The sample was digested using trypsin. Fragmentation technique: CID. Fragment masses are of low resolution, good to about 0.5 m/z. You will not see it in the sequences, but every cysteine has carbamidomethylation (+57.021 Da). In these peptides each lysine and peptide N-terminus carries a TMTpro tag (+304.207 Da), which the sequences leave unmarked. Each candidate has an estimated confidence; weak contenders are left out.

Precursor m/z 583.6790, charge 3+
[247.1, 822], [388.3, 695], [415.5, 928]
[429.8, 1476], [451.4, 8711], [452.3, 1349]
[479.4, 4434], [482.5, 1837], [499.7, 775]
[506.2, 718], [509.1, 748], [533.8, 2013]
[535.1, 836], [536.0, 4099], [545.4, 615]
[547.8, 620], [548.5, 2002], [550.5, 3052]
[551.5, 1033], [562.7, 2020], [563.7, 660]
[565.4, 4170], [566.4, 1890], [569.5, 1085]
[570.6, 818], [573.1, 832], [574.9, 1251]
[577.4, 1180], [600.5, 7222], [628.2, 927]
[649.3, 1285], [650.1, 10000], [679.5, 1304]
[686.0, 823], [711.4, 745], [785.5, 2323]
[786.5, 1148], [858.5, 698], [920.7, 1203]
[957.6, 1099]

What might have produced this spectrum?
SGM(ox)YVVIEVK
Assignment confidence: 0.99

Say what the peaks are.
b9++ 650.1, y1 451.4, b8++ 600.5, b6++ 479.4, b7++ 536.0, y2 550.5, b5++ 429.8, y1 isotope 452.3, y3 or y9++ 679.5, y7++ 577.4, b6 957.6, y2 isotope 551.5, b5 858.5